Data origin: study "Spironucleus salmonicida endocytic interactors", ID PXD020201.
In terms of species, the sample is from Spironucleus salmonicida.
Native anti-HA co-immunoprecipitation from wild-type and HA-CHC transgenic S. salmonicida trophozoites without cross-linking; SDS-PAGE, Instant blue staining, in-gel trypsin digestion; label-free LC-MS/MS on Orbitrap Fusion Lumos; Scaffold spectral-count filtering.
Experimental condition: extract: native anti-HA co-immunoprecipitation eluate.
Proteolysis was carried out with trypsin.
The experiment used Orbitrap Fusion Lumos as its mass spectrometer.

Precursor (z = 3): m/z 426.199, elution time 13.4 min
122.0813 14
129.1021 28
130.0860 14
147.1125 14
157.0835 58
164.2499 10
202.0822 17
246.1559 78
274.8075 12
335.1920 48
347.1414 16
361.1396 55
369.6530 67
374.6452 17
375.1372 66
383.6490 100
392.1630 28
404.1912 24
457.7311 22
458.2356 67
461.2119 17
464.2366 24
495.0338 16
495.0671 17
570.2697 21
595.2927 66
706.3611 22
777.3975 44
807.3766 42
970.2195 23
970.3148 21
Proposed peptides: {"M[Oxidation]SQHAELESTK": 0.99}
Modified residues: oxidation on M1; Explained intensity: 20%; Bond coverage: 6 of 10; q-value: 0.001; Order not fixed by the main ion series: M1-Q3, E6-L7, S9-T10
Identified fragments: 335.1920 y3, 777.3975 y7, 129.1021 y1-H2O, 464.2366 y4, 457.7311 y8^2, 706.3611 y6, 147.1125 y1, 130.0860 y1-NH3